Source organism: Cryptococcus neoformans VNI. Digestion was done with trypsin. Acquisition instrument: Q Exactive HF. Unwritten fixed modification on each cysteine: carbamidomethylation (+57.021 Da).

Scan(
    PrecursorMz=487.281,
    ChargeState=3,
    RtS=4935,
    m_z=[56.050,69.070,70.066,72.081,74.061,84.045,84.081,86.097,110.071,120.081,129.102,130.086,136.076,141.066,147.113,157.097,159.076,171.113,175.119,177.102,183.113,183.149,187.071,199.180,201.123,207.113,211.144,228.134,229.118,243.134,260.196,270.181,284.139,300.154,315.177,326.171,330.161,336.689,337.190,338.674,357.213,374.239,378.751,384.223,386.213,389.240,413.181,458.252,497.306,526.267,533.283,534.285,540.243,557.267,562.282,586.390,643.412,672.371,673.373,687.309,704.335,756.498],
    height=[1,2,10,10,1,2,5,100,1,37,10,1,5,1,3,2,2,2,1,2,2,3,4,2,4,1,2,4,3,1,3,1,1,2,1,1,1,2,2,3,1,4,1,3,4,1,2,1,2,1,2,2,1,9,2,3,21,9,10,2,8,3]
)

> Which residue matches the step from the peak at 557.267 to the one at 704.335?
The step is 147.068; phenylalanine (F) has residue mass 147.068 and matches it.

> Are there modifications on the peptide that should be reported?
None.

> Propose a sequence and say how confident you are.
KQDQGFLGVINIK, probability 99%

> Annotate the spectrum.
72.08 [imm. V], 74.06 [y1²⁺], 84.05 [imm. Q-NH3], 84.08 [imm. K-NH3], 86.10 [imm. L/I], 120.08 [b2-H2O²⁺], 129.10 [y1-H2O], 130.09 [y1-NH3], 147.11 [y1], 157.10 [internal-GV], 171.11 [internal-LG], 228.13 [internal-IN], 260.20 [y2], 270.18 [internal-LGV], 357.21 [y3-NH3], 374.24 [y3], 378.75 [y7²⁺], 384.22 [internal-GVIN], 540.24 [b5-NH3], 557.27 [b5], 586.39 [y5], 643.41 [y6], 687.31 [b6-NH3], 704.34 [b6], 756.50 [y7]

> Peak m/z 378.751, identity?
m/z 378.751 is labelled y7²⁺, which refers to the last 7 residues (LGVINIK), charge 2+.

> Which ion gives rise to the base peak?
The ion at m/z 86.097 is imm. L/I, corresponding to the immonium ion of leucine or isoleucine.

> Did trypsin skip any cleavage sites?
1 found, after K1.

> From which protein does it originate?
E3 ubiquitin-protein ligase (CNAG_05355, J9VZ98), residues 89 to 101.